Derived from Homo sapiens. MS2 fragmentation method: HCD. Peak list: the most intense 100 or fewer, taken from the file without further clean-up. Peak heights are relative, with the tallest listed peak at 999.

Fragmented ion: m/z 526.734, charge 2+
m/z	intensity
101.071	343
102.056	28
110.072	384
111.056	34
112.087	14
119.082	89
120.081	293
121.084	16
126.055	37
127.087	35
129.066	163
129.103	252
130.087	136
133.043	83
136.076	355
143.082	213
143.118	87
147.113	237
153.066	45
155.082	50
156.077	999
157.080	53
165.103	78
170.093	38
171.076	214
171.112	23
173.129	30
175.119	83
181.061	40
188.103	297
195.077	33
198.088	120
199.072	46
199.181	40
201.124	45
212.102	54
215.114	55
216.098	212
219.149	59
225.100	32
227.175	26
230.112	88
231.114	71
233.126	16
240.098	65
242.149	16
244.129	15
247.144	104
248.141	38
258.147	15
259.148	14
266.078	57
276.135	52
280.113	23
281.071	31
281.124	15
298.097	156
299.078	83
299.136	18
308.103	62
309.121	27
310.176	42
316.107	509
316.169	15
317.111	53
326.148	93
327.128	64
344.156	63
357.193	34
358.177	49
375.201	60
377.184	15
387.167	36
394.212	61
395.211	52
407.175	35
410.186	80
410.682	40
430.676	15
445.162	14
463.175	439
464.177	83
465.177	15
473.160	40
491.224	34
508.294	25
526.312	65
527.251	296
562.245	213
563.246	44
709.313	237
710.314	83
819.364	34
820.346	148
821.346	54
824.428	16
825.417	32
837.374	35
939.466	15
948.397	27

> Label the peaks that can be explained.
101.071 [immonium Q], 110.072 [immonium H], 120.081 [immonium F], 121.084 [immonium F iso1], 133.043 [immonium C(cam)], 156.077 [y(1)], 157.080 [y(1) iso1], 188.103 [a(2)], 198.088 [b(2)-H2O], 199.072 [b(2)-NH3], 212.102 [internal TQ-H2O], 216.098 [b(2)], 219.149 [internal FV-CO], 230.112 [internal TQ], 247.144 [internal FV], 248.141 [internal QF-CO], 276.135 [internal QF], 298.097 [y(2)-H2O], 316.107 [y(2)], 317.111 [y(2) iso1], 326.148 [b(3)-H2O], 327.128 [b(3)-NH3], 344.156 [b(3)], 375.201 [internal QFV], 377.184 [internal TQF], 394.212 [internal FVF], 407.175 [internal VFC(cam)], 445.162 [y(3)-H2O], 463.175 [y(3)], 464.177 [y(3) iso1], 465.177 [y(3) iso2], 491.224 [b(4)], 562.245 [y(4)], 563.246 [y(4) iso1], 709.313 [y(5)], 710.314 [y(5) iso1], 820.346 [y(6)-NH3], 821.346 [y(6)-NH3 iso1], 837.374 [y(6)]

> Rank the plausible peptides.
- NTQFVFC(cam)H (prob. 99%)

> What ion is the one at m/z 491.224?
m/z 491.224 corresponds to b(4), i.e. the first 4 residues (NTQF), charge 1+.